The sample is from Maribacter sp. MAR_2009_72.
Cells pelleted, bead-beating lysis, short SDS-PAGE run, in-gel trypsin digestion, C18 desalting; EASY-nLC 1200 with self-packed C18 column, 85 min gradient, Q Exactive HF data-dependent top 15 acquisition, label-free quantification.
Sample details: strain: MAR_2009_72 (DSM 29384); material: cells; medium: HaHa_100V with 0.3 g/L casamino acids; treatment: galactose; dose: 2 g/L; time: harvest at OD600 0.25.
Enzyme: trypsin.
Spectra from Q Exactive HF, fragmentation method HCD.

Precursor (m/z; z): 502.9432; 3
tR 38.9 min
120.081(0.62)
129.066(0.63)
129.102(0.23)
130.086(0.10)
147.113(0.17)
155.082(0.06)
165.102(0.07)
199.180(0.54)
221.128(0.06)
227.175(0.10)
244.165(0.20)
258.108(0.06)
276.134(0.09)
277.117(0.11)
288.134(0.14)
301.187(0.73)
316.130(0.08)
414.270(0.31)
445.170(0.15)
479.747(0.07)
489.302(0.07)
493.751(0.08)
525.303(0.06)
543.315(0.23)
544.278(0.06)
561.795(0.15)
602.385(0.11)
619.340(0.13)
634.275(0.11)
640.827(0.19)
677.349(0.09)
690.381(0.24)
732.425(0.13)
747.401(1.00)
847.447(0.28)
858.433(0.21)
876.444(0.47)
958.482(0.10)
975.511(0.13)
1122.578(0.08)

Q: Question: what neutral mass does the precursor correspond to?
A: 1505.808 Da, calculated as (m/z − 1.00728) × 3.

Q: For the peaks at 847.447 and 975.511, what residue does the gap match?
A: The step is 128.064; glutamine (Q) has residue mass 128.059 and matches it.

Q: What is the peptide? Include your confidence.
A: {"IIGTFQDIDQTKK": "99%"}

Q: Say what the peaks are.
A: immonium F = 120.08 | y1-18 = 129.10 | y1-17 = 130.09 | y1 = 147.11 | a2 = 199.18 | b2 = 227.18 | y8-17^2 = 479.75 | y9^2 = 561.80 | y5 = 619.34 | y11^2 = 640.83 | y6 = 732.43 | y7 = 847.45 | y8-17 = 958.48 | y8 = 975.51 | y9 = 1122.58